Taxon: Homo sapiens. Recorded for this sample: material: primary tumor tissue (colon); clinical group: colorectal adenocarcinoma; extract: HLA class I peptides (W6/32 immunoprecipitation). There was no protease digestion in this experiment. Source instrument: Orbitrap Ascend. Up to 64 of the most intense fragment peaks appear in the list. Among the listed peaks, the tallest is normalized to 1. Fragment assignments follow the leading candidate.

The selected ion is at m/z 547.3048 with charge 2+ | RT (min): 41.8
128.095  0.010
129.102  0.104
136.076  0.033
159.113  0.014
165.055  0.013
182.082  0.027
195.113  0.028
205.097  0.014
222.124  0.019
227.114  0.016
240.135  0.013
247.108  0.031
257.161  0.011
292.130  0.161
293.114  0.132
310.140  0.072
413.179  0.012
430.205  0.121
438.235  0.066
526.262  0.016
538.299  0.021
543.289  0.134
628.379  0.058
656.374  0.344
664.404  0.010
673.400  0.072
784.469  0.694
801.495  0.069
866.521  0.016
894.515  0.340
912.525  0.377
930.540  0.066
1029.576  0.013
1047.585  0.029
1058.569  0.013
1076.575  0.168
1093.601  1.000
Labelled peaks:
- 136.076: immonium Y
- 182.082: y1+
- 227.114: b2-NH3+
- 257.161: int(KQ)
- 292.130: y2-H2O+
- 293.114: y2-NH3+
- 310.140: y2+
- 413.179: b4-NH3+
- 430.205: b4+
- 438.235: y3+
- 526.262: b5-NH3+
- 538.299: prec-H2O++
- 543.289: b5+
- 628.379: a6+
- 656.374: b6+
- 664.404: y5+
- 784.469: b7+
- 894.515: b8-H2O+
- 912.525: b8+
- 1093.601: prec+
Peptide candidates:
  SRADLIKQY, 99%
Theoretical neutral mass: 1092.5928 Da
Intensity explained: 84%
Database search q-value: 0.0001
Protein: Inactive hydroxysteroid dehydrogenase-like protein 1 (HSDL1, Q3SXM5)
Protein positions: 58-66
Protein's organism: Homo sapiens
Measured neutral mass: 1092.595 Da
Residues the ladder does not order: S1-D4